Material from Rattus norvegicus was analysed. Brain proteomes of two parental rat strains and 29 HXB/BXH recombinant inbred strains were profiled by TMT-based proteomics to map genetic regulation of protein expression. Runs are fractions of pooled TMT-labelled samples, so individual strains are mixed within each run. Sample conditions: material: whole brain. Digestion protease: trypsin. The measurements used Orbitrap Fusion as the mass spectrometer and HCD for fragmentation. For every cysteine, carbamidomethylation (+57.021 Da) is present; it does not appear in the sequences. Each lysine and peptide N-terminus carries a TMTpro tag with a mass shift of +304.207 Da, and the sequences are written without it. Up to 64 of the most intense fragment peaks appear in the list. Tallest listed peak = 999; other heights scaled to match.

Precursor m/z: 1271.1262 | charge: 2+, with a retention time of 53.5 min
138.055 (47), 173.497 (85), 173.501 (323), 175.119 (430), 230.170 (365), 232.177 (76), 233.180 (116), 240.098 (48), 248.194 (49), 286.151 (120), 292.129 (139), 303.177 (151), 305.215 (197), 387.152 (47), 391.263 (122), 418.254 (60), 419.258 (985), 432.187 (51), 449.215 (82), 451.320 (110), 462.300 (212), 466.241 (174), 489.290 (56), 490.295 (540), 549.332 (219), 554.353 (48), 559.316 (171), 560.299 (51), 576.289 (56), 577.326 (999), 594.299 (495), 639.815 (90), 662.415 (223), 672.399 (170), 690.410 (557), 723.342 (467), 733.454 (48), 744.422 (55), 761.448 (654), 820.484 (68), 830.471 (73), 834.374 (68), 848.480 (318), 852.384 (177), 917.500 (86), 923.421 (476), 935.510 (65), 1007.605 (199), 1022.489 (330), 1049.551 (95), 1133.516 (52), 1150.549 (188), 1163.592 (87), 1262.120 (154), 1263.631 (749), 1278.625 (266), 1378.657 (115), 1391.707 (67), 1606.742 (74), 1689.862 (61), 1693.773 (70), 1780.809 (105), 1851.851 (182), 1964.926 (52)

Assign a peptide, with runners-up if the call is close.
NASLASSNNDLQVAEEQYQR, high

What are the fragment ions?
* 175.119 = y1
* 303.177 = y2
* 466.241 = y3
* 594.299 = y4
* 723.342 = y5
* 852.384 = y6
* 923.421 = y7
* 1022.489 = y8
* 1150.549 = y9
* 1263.631 = y10
* 1378.657 = y11
* 1606.742 = y13
* 1693.773 = y14
* 1780.809 = y15
* 1851.851 = y16
* 1964.926 = y17
* 419.258 = b1
* 490.295 = b2
* 577.326 = b3
* 690.410 = b4
* 761.448 = b5
* 848.480 = b6
* 935.510 = b7
* 1049.551 = b8
* 1163.592 = b9
* 1278.625 = b10
* 1391.707 = b11
* 1689.862 = b14
* 286.151 = y2-NH3
* 449.215 = y3-NH3
* 576.289 = y4-H2O
* 834.374 = y6-H2O
* 1133.516 = y9-NH3
* 559.316 = b3-H2O
* 560.299 = b3-NH3
* 672.399 = b4-H2O
* 744.422 = b5-NH3
* 830.471 = b6-H2O
* 917.500 = b7-H2O
* 391.263 = a1
* 462.300 = a2
* 549.332 = a3
* 662.415 = a4
* 733.454 = a5
* 820.484 = a6
* 1262.120 = precursor-H2O^2+
* 292.129 = internal-QY
* 387.152 = internal-EEQ
* 305.215 = tag ion

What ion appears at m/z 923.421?
The peak at m/z 923.421 is assigned to y7, which represents the last 7 residues (AEEQYQR), charge 1+.

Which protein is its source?
Golgin A3 (Golga3, D3ZLD5), residues 491 to 510.